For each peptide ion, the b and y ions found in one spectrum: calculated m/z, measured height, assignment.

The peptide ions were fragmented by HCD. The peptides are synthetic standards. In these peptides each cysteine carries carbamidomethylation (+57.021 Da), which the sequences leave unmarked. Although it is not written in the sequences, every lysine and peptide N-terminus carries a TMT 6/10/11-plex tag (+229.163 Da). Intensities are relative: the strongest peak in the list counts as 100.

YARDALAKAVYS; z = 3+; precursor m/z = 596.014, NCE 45
[
990.557  37 (b7)
919.520  10 (b6)
867.514  13 (y6)
806.436  13 (b5)
796.477  8 (y5)
735.399  17 (b4)
709.930  18 (b9^2)
674.411  31 (b8^2)
620.372  8 (b3)
495.782  30 (b7^2)
460.264  18 (b6^2)
403.722  17 (b5^2)
393.234  49 (b1)
368.203  100 (b4^2)
310.690  39 (b3^2)
269.113  39 (y2)
106.050  6 (y1)
]

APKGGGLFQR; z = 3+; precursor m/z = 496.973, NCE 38
[
734.394  7 (y7)
677.373  2 (y6)
657.900  18 (b9^2)
620.352  2 (y5)
594.856  100 (y9^2)
593.871  28 (b8^2)
563.330  1 (y4)
546.330  4 (y8^2)
520.337  73 (b7^2)
463.795  40 (b6^2)
450.246  3 (y3)
435.284  4 (b5^2)
406.773  2 (b4^2)
378.263  6 (b3^2)
303.178  3 (y2)
301.207  61 (b1)
175.119  58 (y1)
]

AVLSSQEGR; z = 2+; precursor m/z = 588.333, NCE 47
[
875.458  14 (y8)
776.390  16 (y7)
687.424  18 (b5)
663.306  13 (y6)
600.392  46 (b4)
576.274  12 (y5)
513.360  60 (b3)
489.242  7 (y4)
400.276  100 (b2)
361.183  8 (y3)
301.207  98 (b1)
232.140  97 (y2)
175.119  92 (y1)
]